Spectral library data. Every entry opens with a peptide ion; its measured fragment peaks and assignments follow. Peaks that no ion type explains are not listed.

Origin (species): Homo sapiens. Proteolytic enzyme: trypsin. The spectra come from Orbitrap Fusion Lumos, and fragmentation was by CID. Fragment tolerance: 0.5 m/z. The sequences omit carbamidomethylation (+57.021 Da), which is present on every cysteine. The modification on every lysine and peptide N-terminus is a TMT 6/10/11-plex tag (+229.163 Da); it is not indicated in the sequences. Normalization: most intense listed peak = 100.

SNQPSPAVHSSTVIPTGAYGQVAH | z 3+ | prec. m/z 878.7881
<574.47, 12>[b9^2] <618.14, 14>[b10^2]
<661.58, 7>[b11^2] <674.32, 2>[y6]
<703.15, 24>[b12-H2O^2] <712.13, 13>[b12^2]
<743.56, 5>[b5] <752.70, 45>[b13-H2O^2]
<761.68, 37>[b13^2] <813.24, 5>[y16^2]
<818.30, 100>[b14^2] <840.54, 2>[b6]
<862.69, 5>[y17^2] <903.31, 2>[y9]
<911.46, 3>[b7] <1000.55, 50>[y10]
<1001.51, 32>[y10 iso1] <1010.58, 11>[b8]
<1011.62, 6>[b8 iso1] <1113.63, 18>[y11]
<1114.67, 15>[y11 iso1] <1212.67, 4>[y12]
<1240.54, 16>[b23^2] <1400.59, 3>[y14]
<1487.81, 4>[y15] <1488.81, 4>[y15 iso1]
<1634.93, 2>[b14] <1635.90, 2>[b14 iso1]
Chance of being right: 0.99

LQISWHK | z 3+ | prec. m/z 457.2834
<159.11, 14>[immonium W] <257.17, 79>[y2^2 or y4-H2O^3]
<336.31, 11>[b4^2] <343.27, 3>[b1]
<350.20, 26>[y3^2] <376.29, 100>[y1]
<377.28, 6>[y1 iso1] <393.73, 10>[y4^2]
<420.40, 9>[b5-H2O^2] <429.30, 4>[b5^2]
<450.34, 4>[y5^2] <451.35, 55>[p-H2O^3]
<471.31, 19>[b2] <497.83, 23>[b6^2]
<513.35, 81>[y2] <556.47, 5>[a3]
<584.46, 30>[b3] <585.31, 3>[b3 iso1]
<653.43, 20>[b4-H2O] <671.47, 58>[b4]
<672.41, 6>[b4 iso1] <699.50, 17>[y3]
<786.46, 7>[y4] <839.55, 13>[b5-H2O]
<857.58, 37>[b5] <858.55, 6>[b5 iso1]
Chance of being right: 0.99